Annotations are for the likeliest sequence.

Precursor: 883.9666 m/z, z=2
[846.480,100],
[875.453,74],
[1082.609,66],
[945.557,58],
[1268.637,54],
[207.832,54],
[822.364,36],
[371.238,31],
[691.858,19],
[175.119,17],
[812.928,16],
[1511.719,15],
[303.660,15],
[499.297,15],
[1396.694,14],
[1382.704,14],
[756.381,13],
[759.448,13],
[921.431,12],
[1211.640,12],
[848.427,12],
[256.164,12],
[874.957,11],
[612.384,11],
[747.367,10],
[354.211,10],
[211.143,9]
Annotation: 175.119 -> y1 +R, 371.238 -> y3 +PV, 499.297 -> y4 +Q, 612.384 -> y5 +I, 759.448 -> y6 +F, 846.480 -> y7 +S, 945.557 -> y8 +V, 1082.609 -> y9 +H, 1211.640 -> y10 +E, 1382.704 -> y12 +NG, 691.858 -> y12++, 756.381 -> y13++ +E, 812.928 -> y14++ +I, 848.427 -> y15++ +A, 256.164 -> b3 +AAI, 822.364 -> b8, 921.431 -> b9 +V, 1268.637 -> b12 +SFI, 1396.694 -> b13 +Q, 747.367 -> b14++ +P, 354.211 -> y3-NH3, 874.957 -> precursor-H2O++, 875.453 -> precursor-NH3++
Candidates, best first:
#1 AAIENGEHVSFIQPVR (confidence 99%)
PTMs: none; Molecular formula: C78H123N23O24; Backbone bonds with an ion: 14 of 15; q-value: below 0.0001; Measured neutral mass: 1765.919 Da; Order not shown by the fragments: N5-G6

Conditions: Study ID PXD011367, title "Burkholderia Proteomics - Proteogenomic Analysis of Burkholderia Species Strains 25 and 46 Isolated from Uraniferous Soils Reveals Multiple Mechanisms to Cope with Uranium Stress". The sample analysed here came from Burkholderia sp. H5.7(2011). Sample details: strain: SRS-46; genome: SAMN08567954; material: cells; treatment: uranyl nitrate; dose: 1000 µM uranium; time: 1 day; medium: 4 M medium with 0.04% yeast extract. enzyme=trypsin. The mass spectrometer was Q Exactive.